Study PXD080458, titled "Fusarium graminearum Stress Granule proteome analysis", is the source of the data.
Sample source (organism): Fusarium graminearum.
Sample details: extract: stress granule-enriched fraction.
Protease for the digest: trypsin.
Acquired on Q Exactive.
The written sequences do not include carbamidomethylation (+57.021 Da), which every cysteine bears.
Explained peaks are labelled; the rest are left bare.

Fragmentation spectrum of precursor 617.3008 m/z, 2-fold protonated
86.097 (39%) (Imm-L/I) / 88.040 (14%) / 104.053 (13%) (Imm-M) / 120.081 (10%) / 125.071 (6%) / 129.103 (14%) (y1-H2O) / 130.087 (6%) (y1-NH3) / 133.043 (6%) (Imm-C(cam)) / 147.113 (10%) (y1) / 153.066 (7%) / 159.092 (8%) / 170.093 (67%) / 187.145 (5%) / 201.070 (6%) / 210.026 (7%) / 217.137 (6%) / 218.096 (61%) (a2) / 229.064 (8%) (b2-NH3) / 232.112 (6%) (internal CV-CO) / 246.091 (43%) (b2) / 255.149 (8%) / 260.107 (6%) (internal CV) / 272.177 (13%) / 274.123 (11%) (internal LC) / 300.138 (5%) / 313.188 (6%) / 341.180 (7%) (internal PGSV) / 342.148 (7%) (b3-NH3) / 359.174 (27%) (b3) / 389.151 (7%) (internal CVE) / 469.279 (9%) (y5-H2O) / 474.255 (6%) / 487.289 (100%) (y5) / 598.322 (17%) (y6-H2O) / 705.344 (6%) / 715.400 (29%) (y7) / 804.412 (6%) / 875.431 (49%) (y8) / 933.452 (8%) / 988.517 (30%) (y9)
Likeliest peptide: NMLCVEPGSVK, probability 99%
Calculated mass: 1232.5893 Da; Explained intensity: 72%; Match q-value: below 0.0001; Source protein: Glucose-6-phosphate 1-epimerase (FUG_LOCUS289714, A0A2H3FUK2); Protein's organism: Gibberella zeae; Stretches of unproven order: N1-M2, V5-E6, P7-V10